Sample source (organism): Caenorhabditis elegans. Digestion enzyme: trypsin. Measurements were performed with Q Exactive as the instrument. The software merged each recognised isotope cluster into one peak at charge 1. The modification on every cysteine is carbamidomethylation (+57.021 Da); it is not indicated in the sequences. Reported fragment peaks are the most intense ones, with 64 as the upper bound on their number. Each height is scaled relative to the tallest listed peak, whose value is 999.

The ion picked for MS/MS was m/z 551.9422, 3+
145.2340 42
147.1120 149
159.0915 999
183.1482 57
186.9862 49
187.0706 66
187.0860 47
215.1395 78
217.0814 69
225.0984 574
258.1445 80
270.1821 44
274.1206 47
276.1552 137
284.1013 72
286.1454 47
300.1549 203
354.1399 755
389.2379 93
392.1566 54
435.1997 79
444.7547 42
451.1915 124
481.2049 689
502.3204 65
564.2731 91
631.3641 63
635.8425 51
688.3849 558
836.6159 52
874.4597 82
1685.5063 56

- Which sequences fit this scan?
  {"SHEPLTDWGEIIEK": "99%"}

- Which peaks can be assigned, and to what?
  147.1120 y1; 276.1552 y2; 389.2379 y3; 502.3204 y4; 631.3641 y5; 688.3849 y6; 874.4597 y7; 225.0984 b2; 354.1399 b3; 451.1915 b4; 564.2731 b5; 258.1445 y2-H2O; 187.0706 internal-GE; 215.1395 internal-LT; 217.0814 internal-TD; 300.1549 internal-GEI; 159.0915 immonium W